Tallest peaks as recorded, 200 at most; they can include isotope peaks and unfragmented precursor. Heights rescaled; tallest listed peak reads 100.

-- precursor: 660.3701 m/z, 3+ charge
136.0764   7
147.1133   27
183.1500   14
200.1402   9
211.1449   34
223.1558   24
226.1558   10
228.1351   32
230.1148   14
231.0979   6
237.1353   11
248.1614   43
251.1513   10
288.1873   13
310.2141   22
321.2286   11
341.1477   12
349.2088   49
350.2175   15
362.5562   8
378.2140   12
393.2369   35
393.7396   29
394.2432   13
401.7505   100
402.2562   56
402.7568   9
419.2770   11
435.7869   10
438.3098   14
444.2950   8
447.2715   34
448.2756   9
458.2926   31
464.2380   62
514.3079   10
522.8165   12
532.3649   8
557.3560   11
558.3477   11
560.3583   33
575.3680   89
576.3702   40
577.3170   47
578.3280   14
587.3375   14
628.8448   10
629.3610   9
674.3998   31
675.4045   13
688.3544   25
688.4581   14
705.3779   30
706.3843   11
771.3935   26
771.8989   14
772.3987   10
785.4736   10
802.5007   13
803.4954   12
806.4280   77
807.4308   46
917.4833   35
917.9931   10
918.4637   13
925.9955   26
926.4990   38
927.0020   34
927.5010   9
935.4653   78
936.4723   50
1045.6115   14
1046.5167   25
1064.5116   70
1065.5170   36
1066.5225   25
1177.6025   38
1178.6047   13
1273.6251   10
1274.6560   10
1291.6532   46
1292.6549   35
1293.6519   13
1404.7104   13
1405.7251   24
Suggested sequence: KPLVHINLEETQLDTTK
Match probability: 0.99
Other possibilities: none in contention
PTMs: none | Formula: C87H147N23O29 | Precursor error: +7.6 ppm | Bond coverage: 15 of 16 | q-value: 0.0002 | Protein: Leucine-rich repeat-containing protein (DDB_G0293920, Q54B43) | Neutral mass: 1978.088 Da
Peak annotations: 147.1133 is y1, 200.1402 is internal-IN-CO, 211.1449 is b4-NH3++, 223.1558 is internal-HI-CO, 226.1558 is b2, 228.1351 is internal-IN, 230.1148 is internal-TQ, 231.0979 is internal-ET, 237.1353 is internal-VH, 248.1614 is y2, 251.1513 is internal-HI, 288.1873 is b5++, 310.2141 is internal-PLV, 321.2286 is b3-H2O, 349.2088 is y3, 350.2175 is internal-LVH, 393.2369 is b7-NH3++, 393.7396 is b7-NH3++ 13C, 394.2432 is b7-NH3++ 13C2, 401.7505 is b7++, 402.2562 is b7++ 13C, 402.7568 is b7++ 13C2, 438.3098 is b4, 447.2715 is internal-PLVH, 448.2756 is internal-PLVH 13C, 458.2926 is b8++, 464.2380 is y4, 514.3079 is b9-NH3++, 522.8165 is b9++, 557.3560 is b5-H2O, 558.3477 is b5-NH3, 560.3583 is internal-PLVHI, 575.3680 is b5, 576.3702 is b5 13C, 577.3170 is y5, 578.3280 is b10-H2O++, 587.3375 is b10++, 628.8448 is b11-H2O++, 674.3998 is internal-PLVHIN, 675.4045 is internal-PLVHIN 13C, 688.3544 is y6-NH3, 688.4581 is b6, 705.3779 is y6, 706.3843 is y6 13C, 771.3935 is y13++, 771.8989 is y13++ 13C, 772.3987 is y13++ 13C2, 785.4736 is b7-NH3, 802.5007 is b7, 806.4280 is y7, 807.4308 is y7 13C, 917.4833 is y16-NH3++, 917.9931 is y16-NH3++ 13C, 925.9955 is y16++, 926.4990 is y16++ 13C, 927.0020 is y16++ 13C2, 927.5010 is y16++ 13C3, 935.4653 is y8, 936.4723 is y8 13C, 1046.5167 is y9-H2O, 1064.5116 is y9, 1065.5170 is y9 13C, 1066.5225 is y9 13C2, 1177.6025 is y10, 1178.6047 is y10 13C, 1273.6251 is y11-H2O, 1291.6532 is y11, 1292.6549 is y11 13C, 1293.6519 is y11 13C2, 1404.7104 is y12

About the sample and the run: The sample under study is from Dictyostelium discoideum. The peptides come from proteins digested with trypsin. Precursors were fragmented using HCD; instrument: Q Exactive.